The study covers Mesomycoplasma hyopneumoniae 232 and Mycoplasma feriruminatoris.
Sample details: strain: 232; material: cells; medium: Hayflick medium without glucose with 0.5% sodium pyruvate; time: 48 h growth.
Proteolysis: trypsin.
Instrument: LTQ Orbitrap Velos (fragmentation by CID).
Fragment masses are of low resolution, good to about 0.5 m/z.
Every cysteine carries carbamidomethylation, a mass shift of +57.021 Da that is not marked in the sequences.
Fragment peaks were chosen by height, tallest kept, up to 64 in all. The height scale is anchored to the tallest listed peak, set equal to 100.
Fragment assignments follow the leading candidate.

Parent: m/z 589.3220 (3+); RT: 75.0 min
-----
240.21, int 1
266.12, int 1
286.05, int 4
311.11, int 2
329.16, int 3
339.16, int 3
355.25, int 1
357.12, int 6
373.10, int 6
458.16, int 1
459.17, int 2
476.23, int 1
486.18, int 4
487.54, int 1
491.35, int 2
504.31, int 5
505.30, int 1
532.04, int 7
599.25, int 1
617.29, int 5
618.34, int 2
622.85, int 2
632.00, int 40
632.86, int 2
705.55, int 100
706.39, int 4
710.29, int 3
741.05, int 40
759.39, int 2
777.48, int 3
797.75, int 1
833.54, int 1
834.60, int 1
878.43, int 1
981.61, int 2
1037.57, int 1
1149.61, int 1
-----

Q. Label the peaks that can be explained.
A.
  373.10 y3+ +PEK
  710.29 y6+ +HSI
  981.61 y9+ +GTI
  491.35 y9++
  632.00 y12++ +IPA
  705.55 y13++ +F
  741.05 y14++ +A
  532.04 y15+++ +L
  286.05 b3+ +GDL
  357.12 b4+ +A
  504.31 b5+ +F
  617.29 b6+ +I
  339.16 b4-H2O+
  329.16 a4+
  505.30 b5+ isotope
  618.34 b6+ isotope

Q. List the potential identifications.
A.
- GDLAFIPAGTIHSIPEK (confidence 0.99)

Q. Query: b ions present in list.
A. b3, b4, b5 and b6.

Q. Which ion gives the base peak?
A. The annotation at m/z 705.55 is y13++, which stands for the last 13 residues (FIPAGTIHSIPEK), charge 2+.

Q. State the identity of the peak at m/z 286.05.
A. m/z 286.05 = b3+; the first 3 residues (GDL), charge 1+.